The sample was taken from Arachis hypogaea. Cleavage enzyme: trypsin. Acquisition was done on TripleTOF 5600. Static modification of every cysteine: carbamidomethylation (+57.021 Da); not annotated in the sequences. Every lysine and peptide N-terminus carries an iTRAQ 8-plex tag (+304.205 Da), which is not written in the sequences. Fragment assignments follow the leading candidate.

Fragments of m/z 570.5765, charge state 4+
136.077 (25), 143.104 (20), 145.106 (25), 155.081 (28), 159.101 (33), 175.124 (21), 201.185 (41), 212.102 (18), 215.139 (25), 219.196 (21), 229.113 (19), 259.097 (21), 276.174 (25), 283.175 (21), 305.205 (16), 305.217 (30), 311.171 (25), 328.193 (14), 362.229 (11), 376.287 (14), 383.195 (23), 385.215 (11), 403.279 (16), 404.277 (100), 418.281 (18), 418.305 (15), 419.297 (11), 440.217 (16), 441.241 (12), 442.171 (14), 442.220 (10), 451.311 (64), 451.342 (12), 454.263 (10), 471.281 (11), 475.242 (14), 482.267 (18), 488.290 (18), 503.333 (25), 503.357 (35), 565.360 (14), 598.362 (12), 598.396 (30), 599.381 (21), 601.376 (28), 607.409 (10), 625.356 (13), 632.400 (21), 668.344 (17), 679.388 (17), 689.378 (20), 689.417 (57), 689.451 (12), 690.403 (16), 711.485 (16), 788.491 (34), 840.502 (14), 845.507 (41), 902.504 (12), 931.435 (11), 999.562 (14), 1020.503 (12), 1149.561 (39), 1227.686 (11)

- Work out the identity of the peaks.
  451.311 (y1 +K), 598.396 (y2 +F), 711.485 (y3 +L), 840.502 (y4 +E), 404.277 (b1 +V), 503.357 (b2 +V), 632.400 (b3 +E), 689.417 (b4 +G), 788.491 (b5 +V), 845.507 (b6 +G), 999.562 (b8 +PG), 1227.686 (b10 +VE), 376.287 (a1), 212.102 (int(GPG)), 311.171 (int(GVGP)), 383.195 (int(PGVE))

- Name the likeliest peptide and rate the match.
  VVEGVGPGVEVIELFK (confidence 99%)

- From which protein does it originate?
  RRM domain-containing protein (Ahy_A02g009677, A0A445EHN5), residues 296 to 311; it is shared, with other genes numbering 1.

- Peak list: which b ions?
  b1, b2, b3, b4, b5, b6, b8 and b10.

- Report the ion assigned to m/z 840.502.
  The signal at m/z 840.502 is annotated y4: the last 4 residues (ELFK), charge 1+.